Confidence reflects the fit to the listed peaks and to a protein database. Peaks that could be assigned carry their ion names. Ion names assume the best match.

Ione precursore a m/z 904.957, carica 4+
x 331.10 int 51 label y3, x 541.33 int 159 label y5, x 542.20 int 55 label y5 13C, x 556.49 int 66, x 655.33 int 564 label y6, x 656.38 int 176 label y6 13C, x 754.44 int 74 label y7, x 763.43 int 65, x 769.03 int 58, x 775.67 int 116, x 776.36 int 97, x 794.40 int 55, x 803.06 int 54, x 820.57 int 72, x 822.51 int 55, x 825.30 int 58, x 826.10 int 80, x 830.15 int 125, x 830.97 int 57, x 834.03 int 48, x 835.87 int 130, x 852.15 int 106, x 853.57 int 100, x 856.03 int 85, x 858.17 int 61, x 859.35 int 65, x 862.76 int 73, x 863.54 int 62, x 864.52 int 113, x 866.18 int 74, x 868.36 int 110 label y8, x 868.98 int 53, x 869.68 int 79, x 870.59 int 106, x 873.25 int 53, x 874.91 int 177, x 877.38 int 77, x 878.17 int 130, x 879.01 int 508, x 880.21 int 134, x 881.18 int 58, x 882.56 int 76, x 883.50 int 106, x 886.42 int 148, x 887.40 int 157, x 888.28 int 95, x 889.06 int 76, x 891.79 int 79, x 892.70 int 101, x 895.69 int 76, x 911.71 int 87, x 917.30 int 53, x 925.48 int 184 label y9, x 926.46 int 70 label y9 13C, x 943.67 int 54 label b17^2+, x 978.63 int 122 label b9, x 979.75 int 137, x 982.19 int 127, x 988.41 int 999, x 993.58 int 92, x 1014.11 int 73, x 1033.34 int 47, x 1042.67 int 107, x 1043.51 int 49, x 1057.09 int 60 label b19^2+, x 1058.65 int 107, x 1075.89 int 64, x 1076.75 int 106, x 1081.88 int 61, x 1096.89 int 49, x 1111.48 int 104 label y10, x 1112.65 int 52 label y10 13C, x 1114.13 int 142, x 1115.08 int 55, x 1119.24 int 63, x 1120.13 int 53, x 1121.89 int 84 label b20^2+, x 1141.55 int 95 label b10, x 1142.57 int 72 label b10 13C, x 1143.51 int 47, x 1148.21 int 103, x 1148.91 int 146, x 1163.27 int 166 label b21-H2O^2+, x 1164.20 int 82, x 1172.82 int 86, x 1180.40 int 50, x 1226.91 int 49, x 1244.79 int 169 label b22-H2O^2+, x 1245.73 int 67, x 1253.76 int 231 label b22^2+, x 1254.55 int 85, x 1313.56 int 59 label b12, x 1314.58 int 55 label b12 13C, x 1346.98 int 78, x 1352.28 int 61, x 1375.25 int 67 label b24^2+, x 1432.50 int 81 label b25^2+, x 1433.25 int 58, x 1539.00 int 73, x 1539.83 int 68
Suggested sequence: FLLTSTSEVYGDPLQHPQVETYWGNVNPIGVR [0.99]
Elemental formula: C165H246N42O50; Monoisotopic mass: 3615.7998 Da; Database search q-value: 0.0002; Order not shown by the fragments: F1-V9, G11-D12, P13-P17, Q18-V19, T21-Y22, P28-I29, G30-R32

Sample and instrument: The peptides come from proteins digested with trypsin. Frag. method: CID. The fragment scans are low resolution (about ±0.5 m/z).